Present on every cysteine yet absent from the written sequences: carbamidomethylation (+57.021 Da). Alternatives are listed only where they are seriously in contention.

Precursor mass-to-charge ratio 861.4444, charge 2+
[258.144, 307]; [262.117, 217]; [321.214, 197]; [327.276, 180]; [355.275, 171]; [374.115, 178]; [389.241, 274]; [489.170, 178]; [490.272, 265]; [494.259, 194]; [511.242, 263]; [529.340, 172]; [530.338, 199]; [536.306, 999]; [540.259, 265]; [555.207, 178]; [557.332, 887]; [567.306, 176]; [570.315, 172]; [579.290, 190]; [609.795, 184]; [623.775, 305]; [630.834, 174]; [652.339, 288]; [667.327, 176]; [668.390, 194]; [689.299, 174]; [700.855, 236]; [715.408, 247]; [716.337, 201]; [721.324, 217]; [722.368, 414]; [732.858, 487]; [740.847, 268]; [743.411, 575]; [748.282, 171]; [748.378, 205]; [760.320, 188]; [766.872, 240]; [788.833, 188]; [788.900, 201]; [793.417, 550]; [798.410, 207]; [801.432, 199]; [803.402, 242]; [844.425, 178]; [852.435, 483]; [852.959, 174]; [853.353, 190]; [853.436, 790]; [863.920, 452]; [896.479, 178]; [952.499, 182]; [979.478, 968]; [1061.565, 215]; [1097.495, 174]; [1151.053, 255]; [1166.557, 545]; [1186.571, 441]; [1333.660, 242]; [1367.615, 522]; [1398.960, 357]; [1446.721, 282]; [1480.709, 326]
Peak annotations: no assignments
Rank 1: not identified
Observed mass: 1720.874 Da

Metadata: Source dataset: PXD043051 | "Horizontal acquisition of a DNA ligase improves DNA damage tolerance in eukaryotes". The origin of the sample is Adineta vaga. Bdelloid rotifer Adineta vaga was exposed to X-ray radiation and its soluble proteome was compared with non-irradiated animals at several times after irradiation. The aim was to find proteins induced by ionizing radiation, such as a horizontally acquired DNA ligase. Sample details: material: whole animal soluble protein extract. Digestion protease: trypsin. Which instrument? timsTOF Pro.